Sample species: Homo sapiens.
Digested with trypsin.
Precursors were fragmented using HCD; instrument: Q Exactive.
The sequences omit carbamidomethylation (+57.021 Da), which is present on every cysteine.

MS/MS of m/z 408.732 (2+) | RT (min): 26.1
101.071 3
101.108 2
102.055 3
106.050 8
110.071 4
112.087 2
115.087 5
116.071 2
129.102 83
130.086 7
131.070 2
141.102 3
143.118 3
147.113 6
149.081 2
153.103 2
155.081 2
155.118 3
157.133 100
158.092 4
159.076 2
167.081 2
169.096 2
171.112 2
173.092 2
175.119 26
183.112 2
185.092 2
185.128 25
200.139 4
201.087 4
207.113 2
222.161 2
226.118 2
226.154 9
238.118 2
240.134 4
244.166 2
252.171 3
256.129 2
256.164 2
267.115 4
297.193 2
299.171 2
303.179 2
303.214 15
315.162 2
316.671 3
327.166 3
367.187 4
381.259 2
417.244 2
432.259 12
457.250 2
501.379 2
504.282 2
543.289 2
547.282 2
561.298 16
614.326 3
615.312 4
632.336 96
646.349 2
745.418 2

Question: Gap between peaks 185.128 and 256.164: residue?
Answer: The observed gap, 71.036, agrees with the residue mass of alanine (A), 71.037.

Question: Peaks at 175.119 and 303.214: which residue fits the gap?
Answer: Measured gap 128.095 versus residue mass 128.095: a match to lysine (K).

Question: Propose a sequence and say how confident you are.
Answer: AIAEEKR (prob. 98%)

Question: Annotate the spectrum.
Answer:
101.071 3 ?
101.108 2 imm K
102.055 3 imm E
106.050 8 ?
110.071 4 ?
112.087 2 imm R-NH3
115.087 5 ?
116.071 2 ?
129.102 83 ?
130.086 7 ?
131.070 2 ?
141.102 3 ?
143.118 3 ?
147.113 6 ?
149.081 2 ?
153.103 2 ?
155.081 2 ?
155.118 3 ?
157.133 100 a2+
158.092 4 y1-NH3+
159.076 2 ?
167.081 2 ?
169.096 2 ?
171.112 2 ?
173.092 2 internal-AE-CO
175.119 26 y1+
183.112 2 ?
185.092 2 ?
185.128 25 b2+
200.139 4 ?
201.087 4 internal-AE
207.113 2 ?
222.161 2 ?
226.118 2 ?
226.154 9 ?
238.118 2 ?
240.134 4 ?
244.166 2 ?
252.171 3 ?
256.129 2 ?
256.164 2 b3+
267.115 4 ?
297.193 2 ?
299.171 2 ?
303.179 2 ?
303.214 15 y2+
315.162 2 ?
316.671 3 y5++
327.166 3 ?
367.187 4 ?
381.259 2 ?
417.244 2 ?
432.259 12 y3+
457.250 2 ?
501.379 2 ?
504.282 2 ?
543.289 2 y4-H2O+
547.282 2 ?
561.298 16 y4+
614.326 3 y5-H2O+
615.312 4 y5-NH3+
632.336 96 y5+
646.349 2 ?
745.418 2 y6+

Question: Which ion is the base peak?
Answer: The ion a2+ gives the peak at m/z 157.133; it corresponds to the first 2 residues (AI), charge 1+, minus CO.